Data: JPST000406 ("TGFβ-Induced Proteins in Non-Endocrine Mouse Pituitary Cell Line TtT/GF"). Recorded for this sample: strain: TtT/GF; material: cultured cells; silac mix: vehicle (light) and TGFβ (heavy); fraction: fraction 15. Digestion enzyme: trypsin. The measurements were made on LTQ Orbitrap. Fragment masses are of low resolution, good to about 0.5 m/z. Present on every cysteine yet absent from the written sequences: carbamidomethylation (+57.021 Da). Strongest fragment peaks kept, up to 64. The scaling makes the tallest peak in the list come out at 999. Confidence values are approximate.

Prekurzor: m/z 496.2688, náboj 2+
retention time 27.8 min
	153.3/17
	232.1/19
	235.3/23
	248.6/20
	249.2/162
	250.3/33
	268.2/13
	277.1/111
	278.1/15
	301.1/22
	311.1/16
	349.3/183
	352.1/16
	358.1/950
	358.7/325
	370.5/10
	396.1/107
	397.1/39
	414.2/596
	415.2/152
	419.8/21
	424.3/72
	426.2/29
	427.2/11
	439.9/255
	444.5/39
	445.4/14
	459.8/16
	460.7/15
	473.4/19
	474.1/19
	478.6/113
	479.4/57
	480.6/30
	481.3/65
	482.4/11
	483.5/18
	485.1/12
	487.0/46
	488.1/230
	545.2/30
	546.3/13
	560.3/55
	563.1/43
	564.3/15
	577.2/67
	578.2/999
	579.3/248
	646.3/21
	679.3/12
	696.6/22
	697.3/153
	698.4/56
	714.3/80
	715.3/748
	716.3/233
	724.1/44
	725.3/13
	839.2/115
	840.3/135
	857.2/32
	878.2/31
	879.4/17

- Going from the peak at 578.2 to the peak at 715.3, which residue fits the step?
  The observed gap, 137.1, agrees with the residue mass of histidine (H), 137.1.

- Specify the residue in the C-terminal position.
  Lysine, written K.

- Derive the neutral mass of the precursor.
  990.523 Da; that is (m/z − 1.00728) times 2.

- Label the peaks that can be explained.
  249.2 -> a2 | 277.1 -> b2 | 349.3 -> y6-H2O++ | 358.1 -> y6++ | 396.1 -> b3-H2O | 397.1 -> b3-H2O isotope | 414.2 -> b3 | 415.2 -> b3 isotope | 439.9 -> y7++ | 481.3 -> y4 | 482.4 -> y4 isotope | 560.3 -> y5-H2O | 578.2 -> y5 | 579.3 -> y5 isotope | 697.3 -> y6-H2O | 715.3 -> y6 | 716.3 -> y6 isotope | 839.2 -> b7

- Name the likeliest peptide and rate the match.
  IYHPNVDK[Label:13C(6)] (firm)